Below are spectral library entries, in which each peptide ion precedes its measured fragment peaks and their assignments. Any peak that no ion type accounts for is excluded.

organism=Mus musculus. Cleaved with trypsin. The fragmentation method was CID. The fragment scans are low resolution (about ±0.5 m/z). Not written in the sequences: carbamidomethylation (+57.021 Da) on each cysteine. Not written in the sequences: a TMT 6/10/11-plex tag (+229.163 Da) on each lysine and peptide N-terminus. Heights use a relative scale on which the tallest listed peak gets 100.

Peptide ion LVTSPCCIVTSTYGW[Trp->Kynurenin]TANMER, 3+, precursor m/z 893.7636
435.07 7 y3
549.08 22 y4
580.81 14 b8++
620.14 13 y5
630.30 44 b4
671.75 8 b10-H2O++
680.84 55 b10++
715.27 15 b11-H2O++
721.11 16 y6
765.86 31 b12-H2O++
847.48 100 b13-H2O++
875.90 33 b14-H2O++
911.18 13 y7
950.21 14 y8-H2O
968.27 48 y8
969.28 12 y8 iso1
1030.70 18 b16++
1057.09 20 b17-H2O++
1066.39 6 b17++
1113.19 6 y9-H2O
1131.31 20 y9
1132.42 8 y9 iso1
1188.64 13 b19++
1232.37 8 y10
1252.94 7 b20++
1259.49 10 b9
1420.50 6 y12
Reliability: 0.90